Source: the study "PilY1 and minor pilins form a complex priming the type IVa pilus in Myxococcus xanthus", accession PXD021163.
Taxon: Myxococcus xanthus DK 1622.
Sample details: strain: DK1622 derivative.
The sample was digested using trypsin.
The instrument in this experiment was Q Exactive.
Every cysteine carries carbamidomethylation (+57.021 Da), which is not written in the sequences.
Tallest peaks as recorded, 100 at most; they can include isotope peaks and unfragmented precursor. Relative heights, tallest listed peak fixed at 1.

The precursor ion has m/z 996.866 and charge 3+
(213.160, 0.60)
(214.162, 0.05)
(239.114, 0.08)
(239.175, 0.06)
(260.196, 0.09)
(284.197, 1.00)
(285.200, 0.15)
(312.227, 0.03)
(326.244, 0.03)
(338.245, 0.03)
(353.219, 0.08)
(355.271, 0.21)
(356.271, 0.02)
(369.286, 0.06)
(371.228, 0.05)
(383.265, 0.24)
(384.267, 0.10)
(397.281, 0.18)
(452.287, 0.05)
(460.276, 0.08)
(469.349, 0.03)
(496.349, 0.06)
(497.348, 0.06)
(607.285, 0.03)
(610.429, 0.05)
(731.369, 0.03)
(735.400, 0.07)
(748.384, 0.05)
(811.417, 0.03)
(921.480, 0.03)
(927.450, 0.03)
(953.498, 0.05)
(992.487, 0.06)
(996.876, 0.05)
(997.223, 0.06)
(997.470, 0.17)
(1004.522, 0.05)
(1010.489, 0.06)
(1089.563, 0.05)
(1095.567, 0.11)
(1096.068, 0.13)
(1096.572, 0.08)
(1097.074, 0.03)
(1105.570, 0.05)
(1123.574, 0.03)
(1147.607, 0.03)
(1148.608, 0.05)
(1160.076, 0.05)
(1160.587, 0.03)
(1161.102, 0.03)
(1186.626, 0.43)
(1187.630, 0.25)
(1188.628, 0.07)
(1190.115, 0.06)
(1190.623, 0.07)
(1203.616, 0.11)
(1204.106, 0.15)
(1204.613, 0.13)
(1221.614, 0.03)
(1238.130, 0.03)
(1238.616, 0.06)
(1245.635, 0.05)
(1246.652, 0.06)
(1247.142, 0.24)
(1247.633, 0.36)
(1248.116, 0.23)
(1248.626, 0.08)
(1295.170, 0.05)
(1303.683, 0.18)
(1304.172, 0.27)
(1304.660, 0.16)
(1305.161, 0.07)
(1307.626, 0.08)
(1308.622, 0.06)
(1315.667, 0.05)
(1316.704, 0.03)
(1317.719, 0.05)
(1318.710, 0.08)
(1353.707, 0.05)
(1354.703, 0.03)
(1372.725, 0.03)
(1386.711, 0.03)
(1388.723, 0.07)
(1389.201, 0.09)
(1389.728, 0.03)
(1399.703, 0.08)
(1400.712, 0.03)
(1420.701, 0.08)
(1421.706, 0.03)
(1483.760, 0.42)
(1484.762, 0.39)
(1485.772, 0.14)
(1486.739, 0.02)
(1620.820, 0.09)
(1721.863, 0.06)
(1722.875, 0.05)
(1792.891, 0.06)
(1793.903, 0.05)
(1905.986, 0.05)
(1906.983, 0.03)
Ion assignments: 260.20 y2; 460.28 y4; 735.40 y6; 921.48 y7; 1089.56 y9; 1186.63 y10; 1315.67 y11; 1386.71 y12; 1483.76 y13; 1620.82 y14; 1721.86 y15; 1792.89 y16; 1905.99 y17; 953.50 y17(2+); 1095.57 y20(2+); 1160.08 y21(2+); 1203.62 y22(2+); 1247.14 y23(2+); 1303.68 y24(2+); 1388.72 y26(2+); 213.16 b2; 284.20 b3; 383.27 b4; 496.35 b5; 371.23 y3-18; 1238.13 y23-18(2+); 1238.62 y23-17(2+); 1295.17 y24-17(2+); 355.27 a4; 239.11 int TH; 397.28 int LAVL; 214.16 b2 M+1; 285.20 b3 M+1; 356.27 a4 M+1; 384.27 b4 M+1; 1096.07 y20(2+) M+1; 1096.57 y20(2+) M+2; 1097.07 y20(2+) M+3; 1160.59 y21(2+) M+1; 1187.63 y10 M+1; 1188.63 y10 M+2; 1247.63 y23(2+) M+1; 1484.76 y13 M+1; 1485.77 y13 M+2; 1722.88 y15 M+1; 1793.90 y16 M+1; 1906.98 y17 M+1
Call: VLAVLSSEGQVLATHPAEPPAWFQAELK (0.99)
Chemical formula: C138H214N34O40 | Monoisotopic mass: 2987.5757 Da | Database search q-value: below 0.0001 | Organism: Myxococcus xanthus | Observed mass: 2987.576 Da | Order taken from the database: V1-L2, G9-V11, P20-A21, F23-Q24, A25-E26, L27-K28